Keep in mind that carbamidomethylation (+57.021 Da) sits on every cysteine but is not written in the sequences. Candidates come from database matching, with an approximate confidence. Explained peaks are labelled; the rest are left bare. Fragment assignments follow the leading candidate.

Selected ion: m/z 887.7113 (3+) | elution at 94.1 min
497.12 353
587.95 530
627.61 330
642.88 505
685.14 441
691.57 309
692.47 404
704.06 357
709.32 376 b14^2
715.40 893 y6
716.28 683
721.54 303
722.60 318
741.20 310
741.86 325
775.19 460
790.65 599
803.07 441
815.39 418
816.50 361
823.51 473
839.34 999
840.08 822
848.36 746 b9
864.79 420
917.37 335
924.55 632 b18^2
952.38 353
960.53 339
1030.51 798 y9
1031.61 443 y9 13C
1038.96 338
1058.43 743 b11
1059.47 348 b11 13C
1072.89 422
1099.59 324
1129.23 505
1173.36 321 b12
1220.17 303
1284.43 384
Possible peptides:
- EN[+0.9840]GASESGDPLDEDDVDTVVDEQPK	0.75
Precursor neutral mass: 2660.112 Da

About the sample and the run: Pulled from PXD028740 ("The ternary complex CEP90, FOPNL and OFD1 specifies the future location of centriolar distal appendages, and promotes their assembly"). Source organism: Homo sapiens. Recorded for this sample: strain: HEK293 Flp-In T-REx; material: centrosome-nucleus complexes; extract: streptavidin pull-down (BioID). The digest was prepared with trypsin. Tandem mass spectra were obtained on Orbitrap Fusion by means of CID fragmentation. Fragment masses are of low resolution, good to about 0.5 m/z.